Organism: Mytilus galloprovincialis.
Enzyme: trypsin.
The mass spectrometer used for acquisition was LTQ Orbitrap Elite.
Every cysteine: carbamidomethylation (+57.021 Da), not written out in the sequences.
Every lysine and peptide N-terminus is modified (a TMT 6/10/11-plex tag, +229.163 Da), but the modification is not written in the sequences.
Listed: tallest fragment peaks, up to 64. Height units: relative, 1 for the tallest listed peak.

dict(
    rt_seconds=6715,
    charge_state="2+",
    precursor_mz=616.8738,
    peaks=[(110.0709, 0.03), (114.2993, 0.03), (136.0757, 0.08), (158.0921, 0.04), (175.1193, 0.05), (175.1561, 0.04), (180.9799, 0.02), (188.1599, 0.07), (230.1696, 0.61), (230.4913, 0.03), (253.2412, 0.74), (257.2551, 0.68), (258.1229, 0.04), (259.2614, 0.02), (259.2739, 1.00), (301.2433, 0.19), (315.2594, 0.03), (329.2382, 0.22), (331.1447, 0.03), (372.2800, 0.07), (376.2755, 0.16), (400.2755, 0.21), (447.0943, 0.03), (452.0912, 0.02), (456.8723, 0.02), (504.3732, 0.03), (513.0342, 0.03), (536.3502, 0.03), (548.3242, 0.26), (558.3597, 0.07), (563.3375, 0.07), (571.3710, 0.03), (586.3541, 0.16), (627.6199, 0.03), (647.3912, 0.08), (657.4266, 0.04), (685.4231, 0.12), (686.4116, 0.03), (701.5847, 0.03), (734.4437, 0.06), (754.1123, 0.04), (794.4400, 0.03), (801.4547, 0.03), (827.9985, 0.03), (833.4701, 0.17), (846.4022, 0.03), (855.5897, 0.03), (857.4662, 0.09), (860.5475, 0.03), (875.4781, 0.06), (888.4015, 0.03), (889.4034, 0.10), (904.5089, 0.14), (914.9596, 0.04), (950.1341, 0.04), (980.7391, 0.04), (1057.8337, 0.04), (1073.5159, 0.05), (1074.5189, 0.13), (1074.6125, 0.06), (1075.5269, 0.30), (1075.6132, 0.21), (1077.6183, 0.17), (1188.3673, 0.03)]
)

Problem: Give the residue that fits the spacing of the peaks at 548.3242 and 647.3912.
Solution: The gap is 99.0670, which matches valine (V), residue mass 99.0684.

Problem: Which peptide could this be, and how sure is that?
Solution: VAWVGDK [98%]

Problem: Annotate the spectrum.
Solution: 230.1696 -> cleaved tag, 301.2433 -> a1, 329.2382 -> b1, 372.2800 -> a2, 376.2755 -> y1, 400.2755 -> b2, 548.3242 -> y3, 558.3597 -> a3, 586.3541 -> b3, 647.3912 -> y4, 657.4266 -> a4, 685.4231 -> b4, 833.4701 -> y5, 857.4662 -> b6, 904.5089 -> y6